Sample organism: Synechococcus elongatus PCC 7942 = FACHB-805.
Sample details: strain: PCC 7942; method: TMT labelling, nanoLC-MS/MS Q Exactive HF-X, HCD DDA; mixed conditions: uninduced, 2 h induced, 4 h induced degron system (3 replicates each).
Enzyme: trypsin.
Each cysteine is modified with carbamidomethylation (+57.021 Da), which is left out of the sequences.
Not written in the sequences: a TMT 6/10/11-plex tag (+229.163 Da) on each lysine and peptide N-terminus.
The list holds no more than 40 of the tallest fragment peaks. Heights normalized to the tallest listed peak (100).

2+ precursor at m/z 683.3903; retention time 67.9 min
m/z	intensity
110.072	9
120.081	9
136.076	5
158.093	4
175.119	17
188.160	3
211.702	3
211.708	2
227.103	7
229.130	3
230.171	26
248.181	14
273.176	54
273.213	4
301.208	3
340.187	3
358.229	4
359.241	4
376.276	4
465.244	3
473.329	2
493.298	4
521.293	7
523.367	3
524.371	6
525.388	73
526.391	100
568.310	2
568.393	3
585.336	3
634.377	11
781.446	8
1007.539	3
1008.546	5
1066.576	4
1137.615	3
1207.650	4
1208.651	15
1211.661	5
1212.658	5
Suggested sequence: AGYLFPEIAR [99%]
Chemical formula: C62[13C]4H101N14[15N]O16
Precursor mass error: +0.4 ppm
Share of listed intensity explained: 28%
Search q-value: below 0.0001
Protein match: LL-diaminopimelate aminotransferase (dapL, Q31PY6)
Measured neutral mass: 1364.766 Da
Residues whose order the peaks leave open: P6-E7, I8-A9
Assignments:
110.072	9	?
120.081	9	imm(F)
136.076	5	imm(Y)
158.093	4	y1-NH3
175.119	17	y1
188.160	3	?
211.702	3	?
211.708	2	?
227.103	7	?
229.130	3	y2-NH3
230.171	26	cleaved tag
248.181	14	?
273.176	54	?
273.213	4	a1
301.208	3	b1
340.187	3	internal PEI
358.229	4	b2
359.241	4	y3
376.276	4	?
465.244	3	?
473.329	2	?
493.298	4	a3
521.293	7	b3
523.367	3	?
524.371	6	?
525.388	73	?
526.391	100	?
568.310	2	y5-NH3
568.393	3	?
585.336	3	y5
634.377	11	b4
781.446	8	b5
1007.539	3	b7
1008.546	5	y8
1066.576	4	?
1137.615	3	?
1207.650	4	?
1208.651	15	?
1211.661	5	?
1212.658	5	?